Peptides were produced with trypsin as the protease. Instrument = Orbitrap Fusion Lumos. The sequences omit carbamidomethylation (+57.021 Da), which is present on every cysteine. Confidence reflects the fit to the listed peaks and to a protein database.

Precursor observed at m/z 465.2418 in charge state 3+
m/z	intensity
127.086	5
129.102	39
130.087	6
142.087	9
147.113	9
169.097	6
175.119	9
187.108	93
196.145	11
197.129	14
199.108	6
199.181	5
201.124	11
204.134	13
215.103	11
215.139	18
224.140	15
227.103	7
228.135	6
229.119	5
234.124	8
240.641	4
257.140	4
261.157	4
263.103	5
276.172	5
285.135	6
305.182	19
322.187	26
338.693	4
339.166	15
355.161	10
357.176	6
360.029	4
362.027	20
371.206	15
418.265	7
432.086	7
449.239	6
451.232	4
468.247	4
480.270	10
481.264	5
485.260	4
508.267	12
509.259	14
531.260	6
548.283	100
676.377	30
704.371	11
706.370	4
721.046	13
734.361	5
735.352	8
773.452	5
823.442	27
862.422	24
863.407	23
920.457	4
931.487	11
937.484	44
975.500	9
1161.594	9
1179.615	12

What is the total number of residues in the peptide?
The peptide has 11 residues.

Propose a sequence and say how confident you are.
DVELNFKPEFR (high)

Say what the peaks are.
y4 = 548.283, a2 = 187.108, y7 = 937.484, y5 = 676.377, y6 = 823.442, y2 = 322.187, internal ELN-H2O = 339.166, y9 = 1179.615, b2 = 215.103, internal VE-CO = 201.124, y1 = 175.119, y9-H2O = 1161.594, internal PE = 227.103, internal ELN = 357.176, internal LN = 228.135, internal PE-CO = 199.108, y4-NH3 = 531.260, internal VE = 229.119, internal FK = 276.172, y3 = 451.232, y5++ = 338.693, y7-NH3 = 920.457

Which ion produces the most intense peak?
m/z 548.283 is assigned as y4, that is, the last 4 residues (PEFR), charge 1+.

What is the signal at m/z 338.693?
What appears at m/z 338.693 is y5++, namely the last 5 residues (KPEFR), charge 2+.